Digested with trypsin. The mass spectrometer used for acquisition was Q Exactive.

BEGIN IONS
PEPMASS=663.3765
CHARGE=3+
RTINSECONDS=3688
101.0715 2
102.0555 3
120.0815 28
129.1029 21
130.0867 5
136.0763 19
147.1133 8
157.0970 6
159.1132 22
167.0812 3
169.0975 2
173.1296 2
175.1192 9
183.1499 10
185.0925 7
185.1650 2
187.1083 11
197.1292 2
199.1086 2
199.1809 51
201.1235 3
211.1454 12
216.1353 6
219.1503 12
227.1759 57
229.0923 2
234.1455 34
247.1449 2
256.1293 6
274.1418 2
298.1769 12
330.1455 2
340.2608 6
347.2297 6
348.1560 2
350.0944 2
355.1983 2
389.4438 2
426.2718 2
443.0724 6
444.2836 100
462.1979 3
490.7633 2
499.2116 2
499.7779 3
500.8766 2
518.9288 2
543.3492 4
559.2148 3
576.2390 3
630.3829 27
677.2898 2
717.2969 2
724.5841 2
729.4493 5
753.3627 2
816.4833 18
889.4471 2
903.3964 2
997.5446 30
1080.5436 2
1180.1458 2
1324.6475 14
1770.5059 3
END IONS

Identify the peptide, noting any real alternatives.
ILLPSYNNTGVSVSVPLSK (confidence 99%)

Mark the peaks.
147.1133 is y1, 234.1455 is y2, 347.2297 is y3, 444.2836 is y4, 543.3492 is y5, 630.3829 is y6, 729.4493 is y7, 816.4833 is y8, 227.1759 is b2, 340.2608 is b3, 129.1029 is y1-H2O, 130.0867 is y1-NH3, 216.1353 is y2-H2O, 426.2718 is y4-H2O, 199.1809 is a2, 157.0970 is int. GV, 159.1132 is int. VS-CO, 167.0812 is int. PS-H2O, 169.0975 is int. VS-H2O, 173.1296 is int. LS-CO, 183.1499 is int. LP-CO, 185.0925 is int. PS, 187.1083 is int. VS, 197.1292 is int. VP, 201.1235 is int. LS, 211.1454 is int. LP, 229.0923 is int. NN, 256.1293 is int. SVS-H2O, 274.1418 is int. SVS, 298.1769 is int. LPS, 330.1455 is int. PSY-H2O, 348.1560 is int. PSY, 462.1979 is int. PSYN, 576.2390 is int. PSYNN, 677.2898 is int. PSYNNT, 136.0763 is Y immonium

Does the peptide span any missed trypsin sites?
Zero.

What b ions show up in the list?
b2 and b3.

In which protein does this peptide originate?
S46 family peptidase (FUT82_12200, A0A0B7GRI3, Treponema phagedenis), residues 97 to 115.

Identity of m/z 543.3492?
The signal at m/z 543.3492 corresponds to y5, namely the last 5 residues (VPLSK), charge 1+.